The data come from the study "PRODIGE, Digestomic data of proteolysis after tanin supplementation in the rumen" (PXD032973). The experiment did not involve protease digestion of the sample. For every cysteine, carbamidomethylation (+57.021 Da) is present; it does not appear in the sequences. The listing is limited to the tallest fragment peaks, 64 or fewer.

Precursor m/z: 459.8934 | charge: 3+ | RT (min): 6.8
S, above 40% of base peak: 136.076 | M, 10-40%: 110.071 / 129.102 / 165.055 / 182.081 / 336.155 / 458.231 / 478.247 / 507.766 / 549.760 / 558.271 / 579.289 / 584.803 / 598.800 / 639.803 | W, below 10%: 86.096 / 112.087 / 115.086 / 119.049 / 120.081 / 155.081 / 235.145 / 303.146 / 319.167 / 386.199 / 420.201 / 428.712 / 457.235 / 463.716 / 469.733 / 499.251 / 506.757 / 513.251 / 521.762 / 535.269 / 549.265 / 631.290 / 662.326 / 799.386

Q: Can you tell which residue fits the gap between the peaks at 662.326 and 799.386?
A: That is a gap of 137.060, so it matches histidine (H) (residue mass 137.059).

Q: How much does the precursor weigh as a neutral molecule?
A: Neutral mass = 3 × (m/z − 1.00728) = 1376.658 Da.

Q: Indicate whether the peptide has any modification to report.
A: The answer is no.

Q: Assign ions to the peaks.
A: 182.081 -> y1 +Y; 336.155 -> y3 +PG; 579.289 -> y5 +RS; 558.271 -> y9++; 639.803 -> y10++ +Y; 662.326 -> b5; 799.386 -> b6 +H; 478.247 -> b7++ +R; 521.762 -> b8++ +S; 598.800 -> b10++ +PG; 549.265 -> y9-H2O++; 549.760 -> y9-NH3++; 631.290 -> y10-NH3++; 469.733 -> b7-NH3++; 513.251 -> b8-NH3++; 235.145 -> a2; 155.081 -> internal PG; 110.071 -> immonium H; 112.087 -> immonium R-NH3; 136.076 -> immonium Y

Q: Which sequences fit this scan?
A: VYRENHRSPGY (prob. 99%)

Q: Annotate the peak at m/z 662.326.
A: mz=662.326; ion=b5; description=the first 5 residues (VYREN), charge 1+

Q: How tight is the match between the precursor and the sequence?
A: Using the theoretical m/z of 459.8935, one obtains an error of -0.1 ppm.